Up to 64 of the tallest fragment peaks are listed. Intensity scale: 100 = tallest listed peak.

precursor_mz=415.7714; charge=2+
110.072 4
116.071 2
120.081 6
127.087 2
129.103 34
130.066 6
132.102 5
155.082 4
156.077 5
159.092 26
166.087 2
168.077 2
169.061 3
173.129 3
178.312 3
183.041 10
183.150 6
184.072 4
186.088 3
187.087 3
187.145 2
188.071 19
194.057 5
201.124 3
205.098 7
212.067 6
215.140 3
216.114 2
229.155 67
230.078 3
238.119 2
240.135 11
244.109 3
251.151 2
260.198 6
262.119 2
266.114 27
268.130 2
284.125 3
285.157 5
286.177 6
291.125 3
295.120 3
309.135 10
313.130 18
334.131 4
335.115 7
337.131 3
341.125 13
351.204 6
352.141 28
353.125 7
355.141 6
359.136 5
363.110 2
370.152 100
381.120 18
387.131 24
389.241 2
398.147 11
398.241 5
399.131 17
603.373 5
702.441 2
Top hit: KVTLEKL
Match confidence: tentative, 60%
Annotated peaks:
132.10  y1
260.20  y2
389.24  y3
603.37  y5
702.44  y6
286.18  b5++

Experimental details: Sample from Homo sapiens. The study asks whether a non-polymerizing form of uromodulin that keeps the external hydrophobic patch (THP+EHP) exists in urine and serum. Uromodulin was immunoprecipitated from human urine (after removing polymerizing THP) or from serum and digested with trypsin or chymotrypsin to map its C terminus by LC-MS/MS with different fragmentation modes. Conditions of this sample: method: Orbitrap Fusion Lumos, chymotrypsin digest, EThcD. Digestion protease: chymotrypsin. Ion dissociation was performed by HCD.